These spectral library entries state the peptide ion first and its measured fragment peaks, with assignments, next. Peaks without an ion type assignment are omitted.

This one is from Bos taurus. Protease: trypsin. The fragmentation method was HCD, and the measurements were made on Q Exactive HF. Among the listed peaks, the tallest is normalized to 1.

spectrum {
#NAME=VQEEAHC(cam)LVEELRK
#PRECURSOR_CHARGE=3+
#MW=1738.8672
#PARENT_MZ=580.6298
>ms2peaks
110.071 / 0.743 (immonium H)
129.102 / 0.492 (y1-H2O)
147.113 / 0.284 (y1)
211.107 / 0.379 (b2-NH3)
228.134 / 0.570 (b2)
416.297 / 0.319 (y3)
592.315 / 0.475 (y9 2+)
627.833 / 0.278 (y10 2+)
674.382 / 0.791 (y5)
747.867 / 0.604 (y12-H2O 2+)
756.874 / 0.880 (y12 2+)
773.450 / 0.613 (y6)
812.393 / 1.000 (y13-NH3 2+)
886.535 / 0.533 (y7)
1046.562 / 0.974 (y8)
}
How sure: 0.99

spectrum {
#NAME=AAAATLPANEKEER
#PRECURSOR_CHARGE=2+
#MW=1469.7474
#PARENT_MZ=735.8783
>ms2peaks
143.081 / 0.077 (b2)
158.092 / 0.055 (y1-NH3)
169.097 / 0.049 (int PA)
175.119 / 0.274 (y1)
214.118 / 0.148 (b3)
285.158 / 0.058 (b4)
315.165 / 0.039 (int AAAT)
368.193 / 0.172 (b5-H2O)
386.204 / 0.069 (b5)
481.280 / 0.090 (b6-H2O)
486.741 / 0.147 (y8 2+)
543.284 / 0.038 (y9 2+)
700.354 / 0.044 (y13 2+)
955.459 / 0.063 (y8-NH3)
972.471 / 1.000 (y8)
1085.552 / 0.159 (y9)
1186.606 / 0.160 (y10)
}
How sure: 0.99

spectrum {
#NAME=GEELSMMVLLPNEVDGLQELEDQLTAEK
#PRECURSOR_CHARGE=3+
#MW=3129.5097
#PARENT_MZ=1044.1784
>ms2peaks
187.072 / 0.332 (b2)
212.103 / 0.529 (int PN)
276.156 / 0.385 (y2)
316.111 / 0.376 (b3)
341.145 / 0.866 (int PNE)
347.190 / 0.597 (y3)
440.213 / 0.724 (int PNEV)
448.239 / 0.878 (y4)
555.236 / 0.698 (int PNEVD)
561.325 / 0.354 (y5)
689.389 / 0.374 (y6)
804.403 / 0.670 (y7)
877.386 / 0.448 (b8)
933.456 / 1.000 (y8)
990.472 / 0.448 (b9)
1005.989 / 0.351 (y18-NH3 2+)
1014.487 / 0.937 (y18 2+)
1046.528 / 0.923 (y9)
1175.575 / 0.982 (y10)
1286.609 / 0.514 (y11-NH3)
1303.633 / 0.751 (y11)
1473.724 / 0.582 (y13)
1588.763 / 0.701 (y14)
}
How sure: 0.99